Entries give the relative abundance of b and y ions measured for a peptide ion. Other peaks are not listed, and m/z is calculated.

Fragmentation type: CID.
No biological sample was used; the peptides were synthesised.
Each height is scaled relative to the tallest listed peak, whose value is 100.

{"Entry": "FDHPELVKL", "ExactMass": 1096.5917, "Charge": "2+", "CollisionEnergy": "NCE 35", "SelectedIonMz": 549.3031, "Mz": [260.1969,263.1026,349.7260,359.2653,400.1616,418.2554,419.7083,472.3493,475.7689,483.7558,497.2143,601.3920,626.2569,698.4447,739.3409,835.5036,838.4094,966.5043], "I": [26.6,3.2,2.1,4.3,43.6,95.8,3.2,5.3,9.6,22.3,1.1,2.1,5.3,71.3,12.8,7.4,100.0,6.4], "ion": ["y2","b2","y6(2+)","y3","b3","y7(2+)","b7(2+)","y4","y8(2+)","b8(2+)","b4","y5","b5","y6","b6","y7","b7","b8"]}

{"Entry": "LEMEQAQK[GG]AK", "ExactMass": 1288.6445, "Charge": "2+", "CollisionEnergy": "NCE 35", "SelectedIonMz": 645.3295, "Mz": [218.1499,243.1339,374.1744,394.2247,458.7460,460.2878,503.2170,524.2662,572.2768,588.3464,631.2756,659.3835,702.3127,787.4421,830.3713,916.4847,1047.5251,1072.5092,1143.5463,1176.5677], "I": [6.0,22.0,6.0,3.0,2.0,30.0,10.0,100.0,4.0,91.0,13.0,44.0,11.0,40.0,12.0,28.0,29.0,14.0,19.0,1.0], "ion": ["y2","b2","b3","y6(2+)","y7(2+)","y3","b4","y8(2+)","b9(2+)","y4","b5","y5","b6","y6","b7","y7","y8","b8","b9","y9"]}

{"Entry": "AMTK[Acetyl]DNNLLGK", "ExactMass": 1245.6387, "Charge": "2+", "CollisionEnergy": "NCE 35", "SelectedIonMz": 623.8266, "Mz": [203.0849,204.1343,304.1326,317.2183,430.3024,472.2640,474.2381,522.7878,544.3453,588.3081,589.2650,658.3882,773.4152,817.3509,930.4349,943.5208,1043.5190,1044.5684,1100.5405], "I": [3.0,16.0,3.0,16.0,7.0,4.0,3.0,100.0,4.0,6.0,5.0,9.0,31.0,2.0,11.0,13.0,24.0,26.0,4.0], "ion": ["b2","y2","b3","y3","y4","y8(2+)","b4","y9(2+)","y5","y10(2+)","b5","y6","y7","b7","b8","y8","b9","y9","b10"]}

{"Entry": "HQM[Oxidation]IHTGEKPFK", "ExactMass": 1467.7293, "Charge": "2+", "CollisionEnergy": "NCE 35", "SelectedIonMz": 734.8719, "Mz": [266.1248,391.2340,413.1602,519.3289,526.2442,539.7585,588.2849,602.3132,648.3715,661.8192,663.3032,666.3425,705.3930,764.3508,806.4407,943.4996,950.4149,1056.5836,1078.5099,1203.6190], "I": [33.3,100.0,13.3,66.7,26.7,13.3,6.7,6.7,26.7,80.0,33.3,60.0,46.7,13.3,33.3,46.7,80.0,26.7,100.0,46.7], "ion": ["b2","y3","b3","y4","b4","b9(2+)","b10(2+)","y10(2+)","y5","b11(2+)","b5","y11(2+)","y6","b6","y7","y8","b8","y9","b9","y10"]}

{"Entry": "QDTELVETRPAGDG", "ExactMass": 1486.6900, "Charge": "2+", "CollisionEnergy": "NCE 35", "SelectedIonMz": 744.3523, "Mz": [244.0928,345.1405,416.1776,451.2223,474.1831,572.2787,585.2935,587.2672,620.8120,622.8095,649.3228,673.3264,680.3230,686.3356,706.8362,802.3690,815.3781,901.4374,916.4258,1014.5214,1072.5270,1143.5641,1244.6117], "I": [7.4,3.7,62.9,3.7,11.1,48.1,7.4,18.5,7.4,14.8,7.4,44.4,11.1,29.6,29.6,100.0,7.4,48.1,11.1,25.9,51.9,7.4,7.4], "ion": ["b2","b3","y5","y9(2+)","b4","y6","b10(2+)","b5","b11(2+)","y12(2+)","b12(2+)","y7","y13(2+)","b6","b13(2+)","y8","b7","y9","b8","y10","b9","y11","y12"]}

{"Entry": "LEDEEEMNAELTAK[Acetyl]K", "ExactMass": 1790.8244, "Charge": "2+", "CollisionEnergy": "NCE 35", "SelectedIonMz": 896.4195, "Mz": [317.2183,358.1609,388.2554,401.7371,458.7585,487.2035,489.3031,524.2788,588.8001,602.3872,616.2460,653.3214,717.8427,731.4298,745.2886,775.3561,802.4669,823.3667,839.8774,876.3292,916.5098,990.3721,1047.5503,1061.4092,1176.5929,1190.4518,1303.5359,1305.6355,1404.5835,1434.6781,1475.6206,1549.7051,1645.7262], "I": [25.0,10.0,39.0,2.0,2.0,15.0,89.0,1.0,3.0,59.0,16.0,5.0,5.0,72.0,29.0,14.0,63.0,6.0,43.0,32.0,100.0,14.0,93.0,29.0,70.0,25.0,38.0,47.0,19.0,9.0,8.0,14.0,18.0], "ion": ["y2","b3","y3","y7(2+)","y8(2+)","b4","y4","y9(2+)","y10(2+)","y5","b5","y11(2+)","y12(2+)","y6","b6","y13(2+)","y7","b14(2+)","y14(2+)","b7","y8","b8","y9","b9","y10","b10","b11","y11","b12","y12","b13","y13","b14"]}

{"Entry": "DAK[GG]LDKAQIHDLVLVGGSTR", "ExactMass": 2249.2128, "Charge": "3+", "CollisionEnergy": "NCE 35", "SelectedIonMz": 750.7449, "Mz": [271.6503,276.1666,288.6586,329.1638,345.2007,363.1987,393.2112,394.7349,420.2201,428.7298,429.2092,451.2769,477.2416,492.7591,542.2933,549.3011,576.3100,577.3198,617.8306,633.8619,657.3203,675.3441,689.3940,697.8912,731.8860,733.4097,781.4203,785.4152,788.4625,797.4572,837.9623,854.9706,856.4523,887.4965,901.5466,911.5127,916.0073,944.5180,984.5109,988.0340,1016.5735,1032.5817,1038.5579,1068.1002,1097.5950,1153.6324,1234.6538,1266.7164], "I": [1.0,4.0,1.0,1.0,5.0,2.0,2.0,3.0,10.0,4.0,13.0,2.0,34.0,3.0,11.0,4.0,33.0,21.0,28.0,11.0,12.0,35.0,63.0,17.0,100.0,46.0,38.0,7.0,35.0,22.0,54.0,14.0,8.0,25.0,30.0,30.0,17.0,7.0,6.0,12.0,28.0,6.0,6.0,3.0,16.0,5.0,2.0,2.0], "ion": ["b4(2+)","y2","y6(2+)","b5(2+)","y7(2+)","y3","b6(2+)","y8(2+)","y4","b7(2+)","b3","y9(2+)","y5","b8(2+)","b4","b9(2+)","y6","y11(2+)","b10(2+)","y12(2+)","b5","b11(2+)","y7","y13(2+)","b12(2+)","y14(2+)","b13(2+)","b6","y8","y15(2+)","b14(2+)","y16(2+)","b7","b15(2+)","y9","y17(2+)","b16(2+)","b17(2+)","b8","b18(2+)","y10","y18(2+)","b19(2+)","y19(2+)","b9","y11","b10","y12"]}